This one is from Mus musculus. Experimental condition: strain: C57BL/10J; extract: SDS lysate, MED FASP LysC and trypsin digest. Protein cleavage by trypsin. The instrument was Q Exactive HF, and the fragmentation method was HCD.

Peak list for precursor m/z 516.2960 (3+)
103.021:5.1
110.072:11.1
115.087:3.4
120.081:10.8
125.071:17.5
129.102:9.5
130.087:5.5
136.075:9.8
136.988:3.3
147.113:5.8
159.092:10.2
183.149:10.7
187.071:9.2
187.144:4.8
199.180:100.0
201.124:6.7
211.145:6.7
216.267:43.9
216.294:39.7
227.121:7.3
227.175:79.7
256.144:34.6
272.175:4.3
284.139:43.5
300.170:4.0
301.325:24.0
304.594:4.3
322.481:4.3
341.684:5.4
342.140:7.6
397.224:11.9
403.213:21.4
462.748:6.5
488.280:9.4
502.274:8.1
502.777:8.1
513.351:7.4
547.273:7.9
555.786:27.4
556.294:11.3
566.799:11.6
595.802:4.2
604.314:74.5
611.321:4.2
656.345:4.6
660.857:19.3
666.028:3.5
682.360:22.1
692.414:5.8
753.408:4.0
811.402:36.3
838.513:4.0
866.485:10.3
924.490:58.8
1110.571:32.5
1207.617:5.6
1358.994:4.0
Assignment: LLLPWLEARIHEG (firm, 99%)
Modifications: none
Formula: C73H115N19O18
Error: -0.4 ppm
Share of listed intensity explained: 69%
Cleavages seen: 8 of 12
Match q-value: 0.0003
Neutral mass: 1545.866 Da
Marked peaks: 342.140 y3 +HEG, 611.321 y5 +RI, 682.360 y6 +A, 341.684 y6(2+), 811.402 y7 +E, 924.490 y8 +L, 462.748 y8(2+), 1110.571 y9 +W, 555.786 y9(2+), 1207.617 y10 +P, 604.314 y10(2+), 403.213 y10(3+), 660.857 y11(2+) +L, 227.175 b2 +LL, 187.071 y2-H2O, 547.273 y9-NH3(2+), 595.802 y10-NH3(2+), 199.180 a2, 183.149 int(LP-CO), 211.145 int(LP), 256.144 int(PW-CO), 272.175 int(WL-CO), 284.139 int(PW), 300.170 int(WL), 397.224 int(LPW), 110.072 immonium H, 159.092 immonium W